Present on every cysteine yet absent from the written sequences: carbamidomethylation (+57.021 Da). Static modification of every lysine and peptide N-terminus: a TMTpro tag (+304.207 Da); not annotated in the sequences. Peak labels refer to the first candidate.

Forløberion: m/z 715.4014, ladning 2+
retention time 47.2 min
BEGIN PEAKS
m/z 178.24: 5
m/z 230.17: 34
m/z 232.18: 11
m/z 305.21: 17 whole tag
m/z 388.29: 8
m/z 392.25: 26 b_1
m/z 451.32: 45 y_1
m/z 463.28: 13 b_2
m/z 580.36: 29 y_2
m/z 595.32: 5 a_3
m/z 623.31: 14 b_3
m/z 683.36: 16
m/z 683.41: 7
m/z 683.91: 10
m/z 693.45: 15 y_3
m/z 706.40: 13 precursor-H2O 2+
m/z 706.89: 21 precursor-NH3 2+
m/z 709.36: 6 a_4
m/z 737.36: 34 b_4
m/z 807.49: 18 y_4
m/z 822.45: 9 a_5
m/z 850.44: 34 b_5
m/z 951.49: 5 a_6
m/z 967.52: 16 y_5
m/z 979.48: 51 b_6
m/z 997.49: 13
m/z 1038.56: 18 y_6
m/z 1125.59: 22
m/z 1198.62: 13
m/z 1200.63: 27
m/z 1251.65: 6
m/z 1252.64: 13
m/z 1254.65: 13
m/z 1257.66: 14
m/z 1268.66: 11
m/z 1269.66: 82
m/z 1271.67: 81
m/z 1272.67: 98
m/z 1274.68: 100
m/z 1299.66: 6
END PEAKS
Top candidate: SACNLEK, confident, 99%
Formula: C48[13C]14H106N12[15N]4O19S; Mass error: -0.7 ppm; Matched intensity: 40%; Cleavages seen: 6 of 6; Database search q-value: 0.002; Organism: Homo sapiens; Precursor neutral mass: 1428.788 Da; Cleavage: one end was not made by the enzyme; Order not shown by the fragments: none

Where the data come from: The biological source of the sample is Homo sapiens. Experimental condition: strain: GSC456; material: glioblastoma stem cells; health: glioblastoma; fraction: 04. Proteolysis: trypsin. Fragment spectra were generated by HCD and measured on Orbitrap Fusion Lumos.